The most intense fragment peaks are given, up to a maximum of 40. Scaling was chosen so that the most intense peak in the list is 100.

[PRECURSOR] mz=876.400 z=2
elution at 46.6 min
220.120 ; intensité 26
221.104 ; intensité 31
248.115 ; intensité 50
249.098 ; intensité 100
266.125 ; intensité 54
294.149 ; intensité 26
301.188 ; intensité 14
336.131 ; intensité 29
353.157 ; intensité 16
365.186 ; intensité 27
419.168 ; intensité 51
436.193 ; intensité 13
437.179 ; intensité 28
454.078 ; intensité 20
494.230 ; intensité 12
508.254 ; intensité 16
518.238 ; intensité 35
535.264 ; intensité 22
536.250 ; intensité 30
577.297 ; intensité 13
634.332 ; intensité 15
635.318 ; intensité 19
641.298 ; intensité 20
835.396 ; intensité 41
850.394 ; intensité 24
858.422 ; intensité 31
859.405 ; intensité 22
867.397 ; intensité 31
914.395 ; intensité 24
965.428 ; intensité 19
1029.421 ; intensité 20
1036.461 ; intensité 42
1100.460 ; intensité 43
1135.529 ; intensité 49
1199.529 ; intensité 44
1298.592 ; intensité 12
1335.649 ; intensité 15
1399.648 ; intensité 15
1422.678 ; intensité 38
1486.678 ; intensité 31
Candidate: QHSTVVADTGDFEAM(ox)K
How sure: 0.99
Lower-ranked matches: nothing close
Molecular formula: C73H114N20O28S
Monoisotopic mass: 1750.7832 Da
Explained intensity: 77%
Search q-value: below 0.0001
Source protein: Transaldolase (Q1HPK3)
Position in protein: 20-35
What each peak is:
y2	294.149
y3	365.186
y4	494.230
y5	641.298
y8	914.395
y9	1029.421
y10	1100.460
y11	1199.529
y12	1298.592
y13	1399.648
y14	1486.678
b2	266.125
b3	353.157
y3-CH4SO	301.188
y5-CH4SO	577.297
y8-CH4SO	850.394
y9-CH4SO	965.428
y10-CH4SO	1036.461
y11-CH4SO	1135.529
y13-CH4SO	1335.649
y14-CH4SO	1422.678
b2-H2O	248.115
b2-NH3	249.098
b3-NH3	336.131
b4-H2O	436.193
b4-NH3	437.179
b5-H2O	535.264
b5-NH3	536.250
b6-H2O	634.332
b6-NH3	635.318
prec-H2O^2+	867.397

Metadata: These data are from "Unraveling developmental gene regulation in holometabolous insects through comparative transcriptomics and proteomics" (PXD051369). Species of origin: Bombyx mori. The sample: material: whole animal; time: pupa, day 3 post-pupation; stage: pupa. The digesting enzyme was trypsin. Precursors were fragmented using HCD; instrument: Orbitrap Exploris 480.